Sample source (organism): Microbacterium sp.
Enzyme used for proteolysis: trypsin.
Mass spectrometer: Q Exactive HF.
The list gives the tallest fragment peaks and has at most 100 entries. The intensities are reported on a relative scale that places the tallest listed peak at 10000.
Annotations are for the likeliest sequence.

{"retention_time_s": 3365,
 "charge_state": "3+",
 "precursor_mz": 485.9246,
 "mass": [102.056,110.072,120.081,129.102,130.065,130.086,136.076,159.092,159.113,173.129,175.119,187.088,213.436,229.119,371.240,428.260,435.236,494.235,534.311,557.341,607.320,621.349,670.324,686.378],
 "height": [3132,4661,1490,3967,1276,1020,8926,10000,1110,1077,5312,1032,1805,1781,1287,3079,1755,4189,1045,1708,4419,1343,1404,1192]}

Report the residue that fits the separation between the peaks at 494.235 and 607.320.
It works out to 113.085, which fits leucine or isoleucine (L/I) (residue mass 113.084).

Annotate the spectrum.
175.12	y1
435.24	y3
534.31	y4
621.35	y5
494.24	b5
607.32	b6
371.24	y3-CH4SO
557.34	y5-CH4SO
102.06	imm E
110.07	imm H

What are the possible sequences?
LHDGALVESVLM[Oxidation]R
How sure: 99%

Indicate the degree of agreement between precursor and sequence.
-2.2 ppm, based on a calculated m/z of 485.9257.

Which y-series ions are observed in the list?
y1, y3, y4 and y5.

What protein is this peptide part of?
Probable dual-specificity RNA methyltransferase RlmN (rlmN, A0A4Y3QP53, Microbacterium testaceum), residues 142 to 154; it is shared, with other genes numbering 1.